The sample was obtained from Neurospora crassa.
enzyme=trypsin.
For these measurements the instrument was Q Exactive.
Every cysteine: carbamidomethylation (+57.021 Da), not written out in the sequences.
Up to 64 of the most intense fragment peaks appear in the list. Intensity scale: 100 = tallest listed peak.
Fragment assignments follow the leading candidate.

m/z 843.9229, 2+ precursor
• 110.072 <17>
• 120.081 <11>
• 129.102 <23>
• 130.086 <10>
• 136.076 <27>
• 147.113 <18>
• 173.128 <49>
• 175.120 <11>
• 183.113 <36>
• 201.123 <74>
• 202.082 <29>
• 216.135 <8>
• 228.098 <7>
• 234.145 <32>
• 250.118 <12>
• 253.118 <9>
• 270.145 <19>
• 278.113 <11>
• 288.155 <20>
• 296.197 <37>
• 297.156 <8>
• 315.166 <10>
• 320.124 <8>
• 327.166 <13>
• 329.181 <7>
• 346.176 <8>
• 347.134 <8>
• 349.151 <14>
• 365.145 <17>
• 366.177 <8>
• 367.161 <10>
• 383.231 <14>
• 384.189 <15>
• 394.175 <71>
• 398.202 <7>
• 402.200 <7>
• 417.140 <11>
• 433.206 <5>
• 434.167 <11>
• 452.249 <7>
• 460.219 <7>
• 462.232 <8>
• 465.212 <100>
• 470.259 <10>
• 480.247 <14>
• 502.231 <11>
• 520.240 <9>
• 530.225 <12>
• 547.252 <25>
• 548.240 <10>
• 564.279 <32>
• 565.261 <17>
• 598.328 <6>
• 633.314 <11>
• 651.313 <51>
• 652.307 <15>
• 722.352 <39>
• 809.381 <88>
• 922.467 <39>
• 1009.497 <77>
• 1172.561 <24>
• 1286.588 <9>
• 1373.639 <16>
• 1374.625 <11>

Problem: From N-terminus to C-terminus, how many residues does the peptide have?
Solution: Residues: 16.

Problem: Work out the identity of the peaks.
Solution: [(147.11, "y1 +K"), (234.15, "y2 +S"), (394.18, "y3 +C"), (465.21, "y4 +A"), (564.28, "y5 +V"), (651.31, "y6 +S"), (722.35, "y7 +A"), (809.38, "y8 +S"), (922.47, "y9 +L"), (1009.50, "y10 +S"), (1172.56, "y11 +Y"), (1373.64, "y13 +SN"), (201.12, "b2 +IS"), (129.10, "y1-18"), (130.09, "y1-17"), (216.14, "y2-18"), (547.25, "y5-17"), (183.11, "b2-18"), (296.20, "b3-18"), (383.23, "b4-18"), (173.13, "a2"), (202.08, "internal SN"), (250.12, "internal NY-28"), (270.15, "internal SIS-18"), (278.11, "internal NY"), (288.16, "internal SIS"), (297.16, "internal ISN-18"), (315.17, "internal ISN"), (329.18, "internal ASVA"), (347.13, "internal SNY-18"), (365.15, "internal SNY"), (402.20, "internal SISN"), (136.08, "imm. Y")]

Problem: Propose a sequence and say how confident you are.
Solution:
  ISISNYSLSASVACSK, 0.99